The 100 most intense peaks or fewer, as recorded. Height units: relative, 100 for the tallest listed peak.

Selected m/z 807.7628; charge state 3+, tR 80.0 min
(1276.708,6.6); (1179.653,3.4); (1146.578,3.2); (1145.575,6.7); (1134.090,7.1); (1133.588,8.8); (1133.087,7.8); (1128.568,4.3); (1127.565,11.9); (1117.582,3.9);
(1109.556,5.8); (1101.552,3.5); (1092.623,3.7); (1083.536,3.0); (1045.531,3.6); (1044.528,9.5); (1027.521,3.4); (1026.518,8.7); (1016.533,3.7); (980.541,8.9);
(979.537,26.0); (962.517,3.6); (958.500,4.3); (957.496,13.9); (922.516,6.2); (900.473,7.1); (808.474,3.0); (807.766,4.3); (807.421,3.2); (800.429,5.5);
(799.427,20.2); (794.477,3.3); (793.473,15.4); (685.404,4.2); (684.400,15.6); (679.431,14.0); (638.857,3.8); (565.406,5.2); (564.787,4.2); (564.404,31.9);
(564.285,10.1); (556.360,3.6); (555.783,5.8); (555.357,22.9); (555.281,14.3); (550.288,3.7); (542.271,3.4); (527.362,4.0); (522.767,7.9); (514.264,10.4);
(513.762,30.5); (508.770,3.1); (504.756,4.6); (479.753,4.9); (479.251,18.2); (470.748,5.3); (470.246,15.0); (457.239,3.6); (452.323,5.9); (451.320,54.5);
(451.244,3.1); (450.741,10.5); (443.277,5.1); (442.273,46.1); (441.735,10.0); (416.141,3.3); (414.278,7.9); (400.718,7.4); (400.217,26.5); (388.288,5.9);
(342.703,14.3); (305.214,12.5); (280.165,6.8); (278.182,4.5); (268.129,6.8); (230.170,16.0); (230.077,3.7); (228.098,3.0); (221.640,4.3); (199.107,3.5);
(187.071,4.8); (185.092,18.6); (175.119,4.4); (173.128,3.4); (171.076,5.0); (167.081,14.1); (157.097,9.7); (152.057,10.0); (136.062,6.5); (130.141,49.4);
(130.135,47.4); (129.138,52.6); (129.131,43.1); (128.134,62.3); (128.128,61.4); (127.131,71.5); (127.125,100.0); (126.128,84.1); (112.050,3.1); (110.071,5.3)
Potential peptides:
* (tmtpro)-HIEDTGSTPSIGENDLK(tmtpro)	very high, 99%
Mods: a TMTpro tag on the N-terminus and a TMTpro tag on K17; Formula: C91[13C]14H171N23[15N]4O37; Bonds covered: 16 of 16; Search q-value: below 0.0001; Protein match: Rapamycin-insensitive companion of mTOR (RICTOR, Q6R327); Residues the ladder does not order: none
Labelled peaks: 451.320 y1 | 564.404 y2 | 679.431 y3 | 793.473 y4 | 922.516 y5 | 979.537 y6 | 1092.623 y7 | 1179.653 y8 | 1276.708 y9 | 638.857 y9 2+ | 442.273 b1 | 221.640 b1 2+ | 555.357 b2 | 278.182 b2 2+ | 684.400 b3 | 342.703 b3 2+ | 799.427 b4 | 400.217 b4 2+ | 900.473 b5 | 450.741 b5 2+ | 957.496 b6 | 479.251 b6 2+ | 1044.528 b7 | 522.767 b7 2+ | 1145.575 b8 | 962.517 y6-NH3 | 441.735 b5-H2O 2+ | 470.246 b6-H2O 2+ | 1026.518 b7-H2O | 513.762 b7-H2O 2+ | 1127.565 b8-H2O | 564.285 b8-H2O 2+ | 414.278 a1 | 527.362 a2 | 1016.533 a7 | 1117.582 a8 | 807.766 precursor 3+ | 157.097 internal PS-CO | 167.081 internal PS-H2O | 185.092 internal PS | 187.071 internal GE | 199.107 internal TP | 230.077 internal ND | 416.141 internal GEND | 110.071 immonium H | 305.214 whole tag | 126.128 tag reporter | 127.125 tag reporter | 127.131 tag reporter | 128.128 tag reporter | 128.134 tag reporter | 129.131 tag reporter | 129.138 tag reporter | 130.135 tag reporter | 130.141 tag reporter | 400.718 b4 2+ 13C | 443.277 b1 13C | 451.244 b5 2+ 13C | 452.323 y1 13C | 470.748 b6-H2O 2+ 13C | 479.753 b6 2+ 13C | 514.264 b7-H2O 2+ 13C | 556.360 b2 13C | 564.787 b8-H2O 2+ 13C | 565.406 y2 13C | 685.404 b3 13C | 794.477 y4 13C | 800.429 b4 13C | 958.500 b6 13C | 980.541 y6 13C | 1027.521 b7-H2O 13C | 1045.531 b7 13C | 1128.568 b8-H2O 13C | 1146.578 b8 13C

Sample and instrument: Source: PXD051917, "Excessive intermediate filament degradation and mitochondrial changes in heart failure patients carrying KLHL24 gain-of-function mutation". The sample is from Homo sapiens. The digest was prepared with trypsin. MS/MS on Orbitrap Exploris 480, fragmentation by HCD.